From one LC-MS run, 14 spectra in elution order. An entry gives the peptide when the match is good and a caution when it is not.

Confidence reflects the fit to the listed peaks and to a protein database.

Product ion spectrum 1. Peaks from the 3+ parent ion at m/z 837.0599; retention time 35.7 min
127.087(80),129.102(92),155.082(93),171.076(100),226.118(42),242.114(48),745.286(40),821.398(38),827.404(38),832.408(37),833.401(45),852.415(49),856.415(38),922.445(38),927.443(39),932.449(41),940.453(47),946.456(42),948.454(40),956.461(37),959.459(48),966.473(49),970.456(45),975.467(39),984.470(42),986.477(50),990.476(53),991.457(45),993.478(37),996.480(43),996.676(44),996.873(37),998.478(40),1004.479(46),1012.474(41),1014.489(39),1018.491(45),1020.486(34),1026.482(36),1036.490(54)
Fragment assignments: -
Peptide candidates: unassigned

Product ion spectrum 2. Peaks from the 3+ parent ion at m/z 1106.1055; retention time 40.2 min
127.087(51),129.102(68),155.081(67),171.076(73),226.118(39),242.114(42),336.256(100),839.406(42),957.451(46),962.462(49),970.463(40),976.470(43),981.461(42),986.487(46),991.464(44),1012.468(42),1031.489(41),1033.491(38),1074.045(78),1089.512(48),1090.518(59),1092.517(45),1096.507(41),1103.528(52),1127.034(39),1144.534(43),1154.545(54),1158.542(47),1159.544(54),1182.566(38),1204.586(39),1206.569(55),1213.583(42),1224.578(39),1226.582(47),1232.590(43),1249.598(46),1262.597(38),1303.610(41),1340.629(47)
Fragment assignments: -
Peptide candidates: unassigned

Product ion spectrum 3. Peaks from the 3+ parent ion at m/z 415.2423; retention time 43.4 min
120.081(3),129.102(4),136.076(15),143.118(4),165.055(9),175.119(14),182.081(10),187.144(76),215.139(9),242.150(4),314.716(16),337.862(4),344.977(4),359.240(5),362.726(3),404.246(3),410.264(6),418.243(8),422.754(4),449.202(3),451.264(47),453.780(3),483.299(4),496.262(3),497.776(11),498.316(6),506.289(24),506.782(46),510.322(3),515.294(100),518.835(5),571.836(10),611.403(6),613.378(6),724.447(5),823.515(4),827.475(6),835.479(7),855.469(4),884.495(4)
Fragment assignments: y1 +R (175.119), y3 +AI (359.240), y5++ +IR (314.716), y7++ +SE (422.754), y8++ +G (451.264), y4-NH3 (498.316), y5-NH3 (611.403), y7-NH3 (827.475), y8-NH3 (884.495)
Peptide candidates:
  QTIGSEIRAIR: 0.98
Modified residues: none
Precursor error: +0.5 ppm
Bonds covered: 5 of 10

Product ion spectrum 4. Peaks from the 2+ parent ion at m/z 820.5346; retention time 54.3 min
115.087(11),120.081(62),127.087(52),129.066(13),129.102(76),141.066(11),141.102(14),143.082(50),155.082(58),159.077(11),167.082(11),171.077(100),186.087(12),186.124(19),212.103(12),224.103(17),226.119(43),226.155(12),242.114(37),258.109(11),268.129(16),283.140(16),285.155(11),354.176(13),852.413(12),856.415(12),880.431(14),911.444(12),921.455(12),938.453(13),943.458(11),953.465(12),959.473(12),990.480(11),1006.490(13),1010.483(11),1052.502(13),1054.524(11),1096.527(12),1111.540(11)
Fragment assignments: -
Peptide candidates: no reliable match

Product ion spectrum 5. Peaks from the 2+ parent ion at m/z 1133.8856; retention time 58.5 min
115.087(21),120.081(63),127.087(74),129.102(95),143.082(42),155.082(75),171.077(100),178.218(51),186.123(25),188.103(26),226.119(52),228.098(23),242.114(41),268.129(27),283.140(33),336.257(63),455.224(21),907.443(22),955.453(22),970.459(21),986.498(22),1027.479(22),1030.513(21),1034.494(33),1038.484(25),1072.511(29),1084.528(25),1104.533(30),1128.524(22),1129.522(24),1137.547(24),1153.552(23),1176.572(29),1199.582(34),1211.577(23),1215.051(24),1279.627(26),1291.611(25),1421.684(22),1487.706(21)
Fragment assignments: -
Peptide candidates: unassigned

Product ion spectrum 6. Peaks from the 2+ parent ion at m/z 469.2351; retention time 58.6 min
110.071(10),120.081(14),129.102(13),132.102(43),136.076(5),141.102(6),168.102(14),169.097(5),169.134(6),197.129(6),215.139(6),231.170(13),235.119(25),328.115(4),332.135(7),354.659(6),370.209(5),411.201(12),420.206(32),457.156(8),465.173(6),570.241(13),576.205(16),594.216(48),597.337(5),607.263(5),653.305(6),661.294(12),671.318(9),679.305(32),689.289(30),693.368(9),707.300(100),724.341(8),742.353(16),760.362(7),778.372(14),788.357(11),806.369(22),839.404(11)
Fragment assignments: y1 +L (132.102), y2 +V (231.170), b2 +HP (235.119), b4 +DD (465.173), b5 +E (594.216), b6 +L (707.300), b7 +V (806.369), b3-H2O (332.135), b5-H2O (576.205), b6-H2O (689.289), b7-H2O (788.357), a6 (679.305), a7 (778.372), int(PDD) (328.115), int(PDDE) (457.156), int(PDDEL) (570.241), immonium H (110.071)
Peptide candidates:
  HPDDELVL: 0.90
Modified residues: none
Precursor error: +0.4 ppm
Bonds covered: 5 of 7

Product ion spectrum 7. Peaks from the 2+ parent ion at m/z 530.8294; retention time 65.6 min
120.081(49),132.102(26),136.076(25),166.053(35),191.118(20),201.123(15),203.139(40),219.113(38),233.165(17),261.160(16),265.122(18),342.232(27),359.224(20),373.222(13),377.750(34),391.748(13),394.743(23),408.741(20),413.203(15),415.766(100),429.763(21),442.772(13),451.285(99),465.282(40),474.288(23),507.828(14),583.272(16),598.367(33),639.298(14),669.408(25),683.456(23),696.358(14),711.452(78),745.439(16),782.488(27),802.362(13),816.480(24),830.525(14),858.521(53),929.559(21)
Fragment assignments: y1 +L (132.102), y2 +A (203.139), y8++ (474.288), b5 (598.367), b6 +F (745.439), b6++ (373.222), b7 +L (858.521), b7++ (429.763), b8 +A (929.559), b8++ (465.282), a7 (830.525), immonium F (120.081)
Peptide candidates:
  LQRVTFLAL: 0.80

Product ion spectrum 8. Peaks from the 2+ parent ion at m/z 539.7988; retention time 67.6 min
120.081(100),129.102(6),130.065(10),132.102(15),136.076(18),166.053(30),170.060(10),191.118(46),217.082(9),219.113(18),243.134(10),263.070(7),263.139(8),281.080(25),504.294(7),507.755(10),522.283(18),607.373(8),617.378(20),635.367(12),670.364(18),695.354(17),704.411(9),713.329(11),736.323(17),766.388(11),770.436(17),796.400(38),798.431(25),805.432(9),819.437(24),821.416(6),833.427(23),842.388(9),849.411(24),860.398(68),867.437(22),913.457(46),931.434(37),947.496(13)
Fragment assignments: y1 +L (132.102), b4 (504.294), b5 +L (617.378), b6 +S (704.411), b7 +D (819.437), b8 +Q (947.496), y2-NH3 (243.134), immonium F (120.081)
Peptide candidates:
  FRSLLSDQL: 0.95
Modified residues: none
Precursor error: +1.1 ppm
Bonds covered: 5 of 8
Apparently also in the isolation window: FAFRIYDM(+15.99)/2 at m/z 539.76, with y1 (166.053), b2 (219.113), y2 (281.080), b4 (522.283), b5 (635.367), y5 (713.329), b6 (798.431), y6 (860.398), b7 (913.457), y7 (931.434)

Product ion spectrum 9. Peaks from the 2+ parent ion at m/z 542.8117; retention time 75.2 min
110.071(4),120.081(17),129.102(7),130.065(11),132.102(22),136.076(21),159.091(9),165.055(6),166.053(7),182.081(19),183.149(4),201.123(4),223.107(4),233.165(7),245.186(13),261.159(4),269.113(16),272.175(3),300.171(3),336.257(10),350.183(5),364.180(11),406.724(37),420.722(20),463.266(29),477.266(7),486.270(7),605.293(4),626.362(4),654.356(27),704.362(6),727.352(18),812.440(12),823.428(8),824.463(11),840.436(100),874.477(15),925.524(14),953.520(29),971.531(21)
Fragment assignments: y1 +L (132.102), y2 +L (245.186), y7 (874.477), y8 +P (971.531), y8++ (486.270), b6 (654.356), b7 +W (840.436), b7++ (420.722), b8 +L (953.520), b8++ (477.266), a2 (183.149), a6 (626.362), a7 (812.440), a8 (925.524), int(WL-CO) (272.175), int(WL) (300.171), int(PSRAEW) (727.352), immonium W (159.091)
Peptide candidates:
  LPSRAEWLL: 0.90
Modified residues: none
Precursor error: +1.1 ppm
Bonds covered: 5 of 8

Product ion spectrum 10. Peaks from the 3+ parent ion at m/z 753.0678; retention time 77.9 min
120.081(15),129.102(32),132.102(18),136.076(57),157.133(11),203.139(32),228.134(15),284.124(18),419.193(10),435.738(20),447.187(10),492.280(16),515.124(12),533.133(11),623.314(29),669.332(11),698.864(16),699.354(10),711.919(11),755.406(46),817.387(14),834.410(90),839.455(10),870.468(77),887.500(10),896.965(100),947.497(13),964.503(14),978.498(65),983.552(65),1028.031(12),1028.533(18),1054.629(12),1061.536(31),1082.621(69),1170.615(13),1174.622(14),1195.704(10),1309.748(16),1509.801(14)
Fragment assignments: -
Peptide candidates: unassigned

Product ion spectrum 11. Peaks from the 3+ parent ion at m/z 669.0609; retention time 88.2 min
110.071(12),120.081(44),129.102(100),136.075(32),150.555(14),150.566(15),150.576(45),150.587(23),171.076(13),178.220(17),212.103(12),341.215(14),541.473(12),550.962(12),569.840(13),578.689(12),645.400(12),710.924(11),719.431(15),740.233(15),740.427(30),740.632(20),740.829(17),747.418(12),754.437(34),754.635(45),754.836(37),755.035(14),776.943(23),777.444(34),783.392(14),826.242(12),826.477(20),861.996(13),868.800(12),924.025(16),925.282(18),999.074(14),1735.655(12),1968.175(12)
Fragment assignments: -
Peptide candidates: unidentified

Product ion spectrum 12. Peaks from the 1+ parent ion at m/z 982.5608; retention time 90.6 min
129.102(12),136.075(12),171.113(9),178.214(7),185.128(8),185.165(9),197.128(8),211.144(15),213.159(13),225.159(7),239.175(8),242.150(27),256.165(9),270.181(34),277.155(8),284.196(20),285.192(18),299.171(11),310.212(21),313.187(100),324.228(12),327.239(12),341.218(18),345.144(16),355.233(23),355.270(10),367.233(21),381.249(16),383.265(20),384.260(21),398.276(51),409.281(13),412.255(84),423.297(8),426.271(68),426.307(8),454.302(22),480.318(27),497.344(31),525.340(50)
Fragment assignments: y2 +YY (345.144), b3 +AAI (256.165), b4 +G (313.187), b5 +L (426.271), b6 +V (525.340), a4 (285.192), a5 (398.276), a6 (497.344), int(AIG) (242.150), int(GLV) (270.181), int(IGL) (284.196), int(AIGL) (355.233), int(IGLV) (383.265), immonium Y (136.075)
Peptide candidates:
  AAIGLVIYY: 0.90
Modified residues: none
Precursor error: +0.0 ppm
Bonds covered: 5 of 8

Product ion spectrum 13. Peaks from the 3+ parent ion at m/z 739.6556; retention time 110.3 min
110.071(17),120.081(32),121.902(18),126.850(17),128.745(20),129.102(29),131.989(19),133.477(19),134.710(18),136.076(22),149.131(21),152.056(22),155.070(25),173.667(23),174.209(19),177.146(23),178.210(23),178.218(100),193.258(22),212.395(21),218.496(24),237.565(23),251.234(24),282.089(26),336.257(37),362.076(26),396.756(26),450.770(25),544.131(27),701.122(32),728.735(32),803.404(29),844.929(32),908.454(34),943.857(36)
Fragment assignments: -
Peptide candidates: not identified

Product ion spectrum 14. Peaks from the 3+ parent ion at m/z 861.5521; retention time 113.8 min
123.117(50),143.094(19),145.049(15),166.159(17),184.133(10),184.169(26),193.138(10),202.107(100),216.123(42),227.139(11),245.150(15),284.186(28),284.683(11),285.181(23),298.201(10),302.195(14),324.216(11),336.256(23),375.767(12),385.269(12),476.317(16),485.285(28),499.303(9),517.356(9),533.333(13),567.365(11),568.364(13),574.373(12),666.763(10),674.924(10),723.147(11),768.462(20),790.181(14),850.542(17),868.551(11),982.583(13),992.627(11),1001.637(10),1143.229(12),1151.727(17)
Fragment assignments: -
Peptide candidates: not identified

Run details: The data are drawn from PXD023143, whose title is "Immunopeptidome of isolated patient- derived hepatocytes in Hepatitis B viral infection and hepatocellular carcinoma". Sample organism: Homo sapiens. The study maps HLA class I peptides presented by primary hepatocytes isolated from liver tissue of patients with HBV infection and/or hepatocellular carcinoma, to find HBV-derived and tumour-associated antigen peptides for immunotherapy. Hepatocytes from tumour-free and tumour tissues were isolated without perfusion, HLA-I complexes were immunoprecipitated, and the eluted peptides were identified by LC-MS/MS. Sample details: extract: HLA-I bound peptides (immunoprecipitation). No protease step here; the peptides were measured undigested. Tandem mass spectra were obtained on Orbitrap Fusion Lumos by means of HCD fragmentation.